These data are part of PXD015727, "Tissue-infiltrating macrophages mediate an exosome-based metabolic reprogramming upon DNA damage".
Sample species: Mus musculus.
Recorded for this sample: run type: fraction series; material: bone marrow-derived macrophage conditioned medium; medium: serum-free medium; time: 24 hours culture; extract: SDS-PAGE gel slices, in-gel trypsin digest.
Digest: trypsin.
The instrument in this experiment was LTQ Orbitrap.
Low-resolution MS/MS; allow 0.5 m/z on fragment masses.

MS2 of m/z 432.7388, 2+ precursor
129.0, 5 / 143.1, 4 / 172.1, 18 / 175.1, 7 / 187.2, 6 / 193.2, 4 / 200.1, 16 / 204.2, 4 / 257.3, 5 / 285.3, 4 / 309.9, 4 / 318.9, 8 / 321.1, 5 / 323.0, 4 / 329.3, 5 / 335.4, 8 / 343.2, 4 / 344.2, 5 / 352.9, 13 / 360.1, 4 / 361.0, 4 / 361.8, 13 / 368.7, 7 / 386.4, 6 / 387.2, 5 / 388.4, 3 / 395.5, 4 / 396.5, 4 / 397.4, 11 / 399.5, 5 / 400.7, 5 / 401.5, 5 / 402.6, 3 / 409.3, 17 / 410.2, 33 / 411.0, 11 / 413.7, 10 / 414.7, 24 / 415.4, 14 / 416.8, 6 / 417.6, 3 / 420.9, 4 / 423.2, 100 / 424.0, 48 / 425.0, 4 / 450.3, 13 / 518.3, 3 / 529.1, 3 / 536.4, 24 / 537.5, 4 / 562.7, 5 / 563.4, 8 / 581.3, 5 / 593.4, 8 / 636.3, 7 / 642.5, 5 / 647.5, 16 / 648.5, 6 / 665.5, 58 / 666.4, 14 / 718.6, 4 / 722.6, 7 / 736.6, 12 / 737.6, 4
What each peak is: 204.2 = y2 +GK; 536.4 = y5 +GFK; 665.5 = y6 +E; 736.6 = y7 +A; 200.1 = b2 +(cam)-AA; 329.3 = b3 +E; 386.4 = b4 +G; 187.2 = y2-NH3; 647.5 = y6-H2O; 172.1 = a2; 423.2 = p-H2O 2+; 537.5 = y5 M+1; 666.4 = y6 M+1; 737.6 = y7 M+1
Suggested sequence: (cam)-AAEGFKGK
Confidence in the match: likely
Close rivals: none